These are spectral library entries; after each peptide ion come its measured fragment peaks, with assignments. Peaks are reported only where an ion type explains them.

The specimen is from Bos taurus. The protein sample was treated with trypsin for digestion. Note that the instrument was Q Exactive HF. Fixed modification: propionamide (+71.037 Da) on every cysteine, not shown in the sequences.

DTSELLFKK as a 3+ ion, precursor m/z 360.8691
648.4437|0.102 [y(5)]
535.3591|0.113 [y(4)]
432.7599|0.111 [y(7)(2+)]
422.2726|0.075 [y(3)]
324.7244|0.050 [y(5)(2+)]
276.1677|0.058 [internal FK]
275.2085|0.049 [y(2)]
217.0814|0.170 [b(2)]
189.0873|0.228 [a(2)]
147.1125|0.142 [y(1)]
130.0864|0.061 [y(1)-NH3]
129.1024|0.249 [y(1)-H2O]
120.0808|0.437 [Imm-F]
102.0551|0.057 [Imm-E]
88.0392|0.139 [a(1)]
86.0968|1.000 [Imm-L/I]
84.0808|0.075 [Imm-K-NH3]
84.0446|0.078 [Imm-E-H2O]
Chance of being right: 0.98

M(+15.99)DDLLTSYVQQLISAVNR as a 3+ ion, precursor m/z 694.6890
1028.5844|0.357 [y(9)]
1011.5627|0.143 [y(9)-NH3]
955.4070|0.116 [b(8)]
937.3929|0.186 [b(8)-H2O]
900.5229|0.309 [y(8)]
774.3278|0.161 [b(7)-H2O]
772.4667|0.459 [y(7)]
705.3178|0.097 [b(6)]
659.3810|1.000 [y(6)]
604.2626|0.152 [b(5)]
546.2975|0.966 [y(5)]
505.7950|0.122 [y(9)-H2O(2+)]
491.1761|0.136 [b(4)]
459.2655|0.289 [y(4)]
441.7635|0.119 [y(8)-H2O(2+)]
388.2282|0.127 [y(3)]
378.0931|0.271 [b(3)]
289.1618|0.116 [y(2)]
263.0699|0.107 [b(2)]
257.1251|0.188 [internal QQ]
175.1193|0.193 [y(1)]
Chance of being right: 0.99